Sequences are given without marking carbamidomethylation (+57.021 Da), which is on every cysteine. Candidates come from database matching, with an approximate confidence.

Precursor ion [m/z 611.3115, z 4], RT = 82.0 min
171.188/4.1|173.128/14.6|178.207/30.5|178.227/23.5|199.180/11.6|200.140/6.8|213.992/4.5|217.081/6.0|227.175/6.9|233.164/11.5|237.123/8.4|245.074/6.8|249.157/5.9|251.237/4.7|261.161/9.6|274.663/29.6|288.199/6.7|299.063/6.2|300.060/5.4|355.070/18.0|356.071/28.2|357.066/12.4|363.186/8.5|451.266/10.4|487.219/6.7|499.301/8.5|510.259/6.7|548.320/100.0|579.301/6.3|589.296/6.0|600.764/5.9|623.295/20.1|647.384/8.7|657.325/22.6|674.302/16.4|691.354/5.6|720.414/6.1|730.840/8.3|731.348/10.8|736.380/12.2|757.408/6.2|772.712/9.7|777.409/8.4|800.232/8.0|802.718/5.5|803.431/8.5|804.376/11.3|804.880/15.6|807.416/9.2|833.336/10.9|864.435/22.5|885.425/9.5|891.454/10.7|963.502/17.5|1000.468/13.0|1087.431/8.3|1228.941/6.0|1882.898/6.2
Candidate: WAHLDIAGVMTNK(+114.04)DEVPYLR
Match probability: 0.99
Competing matches: none in contention
Calculated mass: 2441.2162 Da
Error: +0.3 ppm
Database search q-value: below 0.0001
Protein: Cytosol aminopeptidase (LAP3, P28838)
Location: 477-496
Taxon: Homo sapiens
Residues the ladder does not order: W1-D5, M10-K13, D14-E15, L19-R20
Fragment ions:
274.66 y4²⁺
288.20 y2
451.27 y3
548.32 y4
589.30 b11-H2O²⁺
623.30 b5
647.38 y5
731.35 y11-H2O²⁺
736.38 b6
807.42 b7
864.44 b8
891.45 y7
963.50 b9

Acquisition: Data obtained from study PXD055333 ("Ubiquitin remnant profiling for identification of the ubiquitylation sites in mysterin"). The sample was taken from Homo sapiens. The sample was digested using trypsin. Run on Orbitrap Fusion Lumos, fragmented with HCD.